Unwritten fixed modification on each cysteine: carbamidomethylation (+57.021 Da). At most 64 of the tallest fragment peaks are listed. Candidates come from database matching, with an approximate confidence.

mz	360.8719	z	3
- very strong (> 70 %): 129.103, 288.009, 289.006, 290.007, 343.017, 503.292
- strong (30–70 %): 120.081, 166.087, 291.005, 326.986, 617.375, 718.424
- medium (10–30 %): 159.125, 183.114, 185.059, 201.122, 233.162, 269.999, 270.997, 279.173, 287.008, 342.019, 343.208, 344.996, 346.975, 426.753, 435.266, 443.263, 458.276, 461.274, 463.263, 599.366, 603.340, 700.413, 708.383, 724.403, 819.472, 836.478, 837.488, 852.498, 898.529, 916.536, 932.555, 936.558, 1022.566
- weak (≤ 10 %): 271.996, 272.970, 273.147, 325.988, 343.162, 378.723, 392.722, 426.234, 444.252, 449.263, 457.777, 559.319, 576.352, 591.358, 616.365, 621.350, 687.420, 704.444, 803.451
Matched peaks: 166.087 y1 | 279.173 y2 | 724.403 y6 | 852.498 y7 | 426.753 y7++ | 621.350 z5 | 708.383 z6 | 836.478 z7 | 444.252 b4 | 461.274 c4 | 617.375 c5 | 718.424 c6 | 819.472 c7 | 932.555 c8 | 837.488 z7+H | 936.558 z8+H | 426.234 b4-H2O | 392.722 b7-H2O++ | 449.263 b8-H2O++ | 616.365 c5-H | 201.122 a2 | 120.081 immonium F
Best match: EVKSRTTLF
Confidence in the match: 99%
Modifications: none | Monoisotopic mass: 1079.5975 Da | Precursor error: -3.4 ppm | Bonds covered: 7 of 8 | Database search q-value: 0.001 | Precursor neutral mass: 1079.594 Da | Order not fixed by the main ion series: E1-V2

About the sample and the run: Material from Homo sapiens was analysed. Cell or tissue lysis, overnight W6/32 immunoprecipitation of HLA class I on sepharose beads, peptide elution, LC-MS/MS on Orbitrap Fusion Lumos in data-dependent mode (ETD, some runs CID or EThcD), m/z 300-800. The peptides under study were measured in the absence of a protease digestion step. Mass spectrometer Orbitrap Fusion Lumos, fragmentation EThcD.